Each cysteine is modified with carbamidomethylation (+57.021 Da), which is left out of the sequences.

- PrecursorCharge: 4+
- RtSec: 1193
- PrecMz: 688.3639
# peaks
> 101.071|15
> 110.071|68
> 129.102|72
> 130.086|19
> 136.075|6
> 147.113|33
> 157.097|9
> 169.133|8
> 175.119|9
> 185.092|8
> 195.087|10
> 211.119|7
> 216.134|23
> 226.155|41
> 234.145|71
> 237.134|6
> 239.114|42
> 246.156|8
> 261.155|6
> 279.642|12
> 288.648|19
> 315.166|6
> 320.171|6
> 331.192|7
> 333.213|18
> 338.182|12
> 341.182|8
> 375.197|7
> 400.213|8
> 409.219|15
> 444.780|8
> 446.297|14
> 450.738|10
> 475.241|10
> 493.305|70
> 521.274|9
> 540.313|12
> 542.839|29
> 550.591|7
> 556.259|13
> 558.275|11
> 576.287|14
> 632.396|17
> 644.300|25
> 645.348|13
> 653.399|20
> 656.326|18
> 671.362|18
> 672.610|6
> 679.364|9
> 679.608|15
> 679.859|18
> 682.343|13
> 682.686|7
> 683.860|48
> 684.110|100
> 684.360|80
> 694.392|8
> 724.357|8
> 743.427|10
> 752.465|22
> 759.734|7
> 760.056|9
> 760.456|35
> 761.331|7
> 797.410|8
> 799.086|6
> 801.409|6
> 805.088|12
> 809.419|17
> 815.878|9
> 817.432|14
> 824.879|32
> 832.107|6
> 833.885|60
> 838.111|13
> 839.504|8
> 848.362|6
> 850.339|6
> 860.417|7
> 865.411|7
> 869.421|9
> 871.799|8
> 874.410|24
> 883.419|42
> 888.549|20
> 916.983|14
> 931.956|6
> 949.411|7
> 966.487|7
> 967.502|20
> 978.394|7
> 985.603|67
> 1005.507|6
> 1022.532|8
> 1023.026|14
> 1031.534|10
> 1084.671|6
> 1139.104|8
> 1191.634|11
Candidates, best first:
1. HTVHTIQTSKDDTSDVPKQSVLVSK (confident, 99%)
Modified residues: none | Chemical formula: C117H196N34O42 | Calculated monoisotopic mass: 2749.4246 Da | Precursor mass error: +0.7 ppm | Backbone bonds with an ion: 20 of 24 | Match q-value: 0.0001 | Protein match: Cardiomyopathy-associated protein 5 (CMYA5, Q8N3K9) | Location: 2846-2870 | Protein's organism: Homo sapiens | Measured neutral mass: 2749.426 Da
Ions assigned: y1 = 147.113, y2 = 234.145, y3 = 333.213, y4 = 446.297, y6 = 632.396, y7 = 760.456, y8 = 888.549, y8²⁺ = 444.780, y9 = 985.603, y9²⁺ = 493.305, y10 = 1084.671, y10²⁺ = 542.839, y13²⁺ = 694.392, y15²⁺ = 809.419, y17²⁺ = 916.983, y18²⁺ = 967.502, y19²⁺ = 1031.534, y22³⁺ = 805.088, y23³⁺ = 838.111, y24³⁺ = 871.799, b2 = 239.114, b3 = 338.182, b4 = 475.241, b5 = 576.287, b5²⁺ = 288.648, b7 = 817.432, b7²⁺ = 409.219, b9 = 1005.507, b15²⁺ = 833.885, b15³⁺ = 556.259, b16²⁺ = 883.419, y1-H2O = 129.102, y1-NH3 = 130.086, y2-H2O = 216.134, y7-NH3 = 743.427, y19-H2O²⁺ = 1022.532, y19-NH3²⁺ = 1023.026, b3-H2O = 320.171, b5-H2O = 558.275, b5-H2O²⁺ = 279.642, b6-H2O = 671.362, b7-H2O²⁺ = 400.213, b8-H2O²⁺ = 450.738, b15-H2O²⁺ = 824.879, b16-H2O²⁺ = 874.410, a2 = 211.119, precursor-H2O⁴⁺ = 683.860, precursor-NH3⁴⁺ = 684.110, internal-PK = 226.155, internal-VH = 237.134, internal-QSV = 315.166, internal-PKQSV = 540.313, internal-PKQSVL = 653.399, imm(Q) = 101.071, imm(H) = 110.071, precursor-NH3⁴⁺ 13C = 684.360

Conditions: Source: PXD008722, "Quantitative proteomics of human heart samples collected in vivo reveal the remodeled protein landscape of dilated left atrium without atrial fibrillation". The biological material was derived from Homo sapiens. Sample conditions: material: right atrium biopsy; clinical group: mitral valve regurgitation; fraction: 8. Protease for the digest: trypsin. The instrument in this experiment was Q Exactive; ions were fragmented by HCD.